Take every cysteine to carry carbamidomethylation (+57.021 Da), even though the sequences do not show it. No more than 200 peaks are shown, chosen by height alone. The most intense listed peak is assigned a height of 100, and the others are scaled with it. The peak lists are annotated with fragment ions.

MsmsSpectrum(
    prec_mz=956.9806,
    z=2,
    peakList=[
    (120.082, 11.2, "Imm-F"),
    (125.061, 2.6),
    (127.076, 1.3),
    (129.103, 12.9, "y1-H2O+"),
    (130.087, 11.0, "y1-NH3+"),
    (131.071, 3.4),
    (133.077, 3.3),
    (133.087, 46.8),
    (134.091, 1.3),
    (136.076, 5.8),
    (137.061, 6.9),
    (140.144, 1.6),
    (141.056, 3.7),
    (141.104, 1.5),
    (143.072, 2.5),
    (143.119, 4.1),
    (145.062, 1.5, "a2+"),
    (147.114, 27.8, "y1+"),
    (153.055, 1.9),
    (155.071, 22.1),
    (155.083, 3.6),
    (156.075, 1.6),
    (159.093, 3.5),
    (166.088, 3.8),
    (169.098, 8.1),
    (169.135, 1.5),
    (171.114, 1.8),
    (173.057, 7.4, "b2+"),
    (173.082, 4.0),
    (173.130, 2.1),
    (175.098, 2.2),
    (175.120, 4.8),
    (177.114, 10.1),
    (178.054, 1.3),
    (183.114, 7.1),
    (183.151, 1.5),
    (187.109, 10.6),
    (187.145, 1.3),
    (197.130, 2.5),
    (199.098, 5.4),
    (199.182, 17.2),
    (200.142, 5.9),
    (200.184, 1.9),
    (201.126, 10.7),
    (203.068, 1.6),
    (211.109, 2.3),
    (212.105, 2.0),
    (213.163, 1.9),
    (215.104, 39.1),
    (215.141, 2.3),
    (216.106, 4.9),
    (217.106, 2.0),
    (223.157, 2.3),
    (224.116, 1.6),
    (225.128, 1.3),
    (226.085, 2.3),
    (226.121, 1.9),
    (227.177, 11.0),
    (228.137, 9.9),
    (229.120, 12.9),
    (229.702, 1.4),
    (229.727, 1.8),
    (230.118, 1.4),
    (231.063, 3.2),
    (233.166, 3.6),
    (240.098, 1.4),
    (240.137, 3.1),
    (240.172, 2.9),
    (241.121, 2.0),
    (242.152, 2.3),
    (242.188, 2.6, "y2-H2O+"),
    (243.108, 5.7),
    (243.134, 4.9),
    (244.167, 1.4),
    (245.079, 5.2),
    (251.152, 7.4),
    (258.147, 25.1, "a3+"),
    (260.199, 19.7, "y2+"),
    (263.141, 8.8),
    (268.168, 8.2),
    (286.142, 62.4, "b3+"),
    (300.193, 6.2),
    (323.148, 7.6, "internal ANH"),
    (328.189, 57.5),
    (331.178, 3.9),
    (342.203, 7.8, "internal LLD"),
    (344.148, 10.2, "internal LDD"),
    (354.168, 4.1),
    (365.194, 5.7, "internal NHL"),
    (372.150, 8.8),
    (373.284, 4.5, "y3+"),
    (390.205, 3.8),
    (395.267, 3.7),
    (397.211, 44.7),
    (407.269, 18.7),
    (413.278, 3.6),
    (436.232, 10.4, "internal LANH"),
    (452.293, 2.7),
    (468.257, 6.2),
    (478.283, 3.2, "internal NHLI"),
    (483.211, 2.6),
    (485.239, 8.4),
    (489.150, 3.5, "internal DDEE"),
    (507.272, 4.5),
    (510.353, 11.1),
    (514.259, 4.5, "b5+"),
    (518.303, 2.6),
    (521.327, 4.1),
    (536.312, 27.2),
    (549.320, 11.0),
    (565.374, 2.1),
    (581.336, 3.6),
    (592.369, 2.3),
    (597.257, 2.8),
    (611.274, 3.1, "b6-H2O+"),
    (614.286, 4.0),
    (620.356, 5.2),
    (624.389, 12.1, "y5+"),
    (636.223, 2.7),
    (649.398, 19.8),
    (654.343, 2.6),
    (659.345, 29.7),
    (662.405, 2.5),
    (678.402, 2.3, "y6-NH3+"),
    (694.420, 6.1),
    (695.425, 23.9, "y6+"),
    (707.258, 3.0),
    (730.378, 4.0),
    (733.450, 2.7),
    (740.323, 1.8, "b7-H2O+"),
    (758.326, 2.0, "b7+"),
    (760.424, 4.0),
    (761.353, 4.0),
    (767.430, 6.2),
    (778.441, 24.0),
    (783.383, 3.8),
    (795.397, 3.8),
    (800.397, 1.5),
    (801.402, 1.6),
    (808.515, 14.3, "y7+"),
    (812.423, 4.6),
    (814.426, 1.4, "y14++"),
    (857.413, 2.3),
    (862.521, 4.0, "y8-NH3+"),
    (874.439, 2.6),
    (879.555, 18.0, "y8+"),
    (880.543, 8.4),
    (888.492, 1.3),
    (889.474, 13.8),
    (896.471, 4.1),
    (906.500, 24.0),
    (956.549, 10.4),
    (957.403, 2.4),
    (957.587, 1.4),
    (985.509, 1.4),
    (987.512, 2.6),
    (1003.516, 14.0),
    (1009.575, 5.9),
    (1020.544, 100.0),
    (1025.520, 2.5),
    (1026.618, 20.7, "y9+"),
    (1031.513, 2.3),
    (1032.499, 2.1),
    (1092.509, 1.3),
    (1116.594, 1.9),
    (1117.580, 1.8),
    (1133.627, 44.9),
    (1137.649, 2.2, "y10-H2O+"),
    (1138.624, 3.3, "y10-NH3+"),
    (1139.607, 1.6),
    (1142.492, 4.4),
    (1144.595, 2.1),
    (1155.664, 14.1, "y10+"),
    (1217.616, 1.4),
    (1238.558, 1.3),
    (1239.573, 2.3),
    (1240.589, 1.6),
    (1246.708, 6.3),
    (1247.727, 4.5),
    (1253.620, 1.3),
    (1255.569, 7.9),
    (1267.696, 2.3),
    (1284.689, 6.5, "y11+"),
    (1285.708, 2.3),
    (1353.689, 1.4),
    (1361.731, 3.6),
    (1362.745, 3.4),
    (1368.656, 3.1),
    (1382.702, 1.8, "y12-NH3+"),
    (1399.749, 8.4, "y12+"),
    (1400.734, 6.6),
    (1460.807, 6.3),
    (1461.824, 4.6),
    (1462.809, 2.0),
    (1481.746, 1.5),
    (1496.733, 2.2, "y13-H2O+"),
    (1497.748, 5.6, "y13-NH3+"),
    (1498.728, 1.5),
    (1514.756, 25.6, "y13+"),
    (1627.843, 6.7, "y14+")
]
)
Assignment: DGLLDDEEFALANHLIK
ID confidence: 0.90
Alternative assignments: nothing close
Modifications: none | Calculated mass: 1911.9578 Da | Intensity explained: 28% | Cleavages seen: 14 of 16 | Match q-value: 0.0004 | Species: Homo sapiens | Measured neutral mass: 1911.947 Da | Order not shown by the fragments: D1-G2, N13-H14

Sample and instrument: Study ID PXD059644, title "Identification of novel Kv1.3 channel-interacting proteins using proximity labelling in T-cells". The sample originates from Homo sapiens. Sample conditions: strain: Jurkat clone E6-1; material: cells; medium: RPMI-1640 with 10% FBS. Protease for the digest: trypsin. Measured on Q Exactive. Peaks come from MaxQuant's processed lists, in which most multiply charged fragments are given as 1+.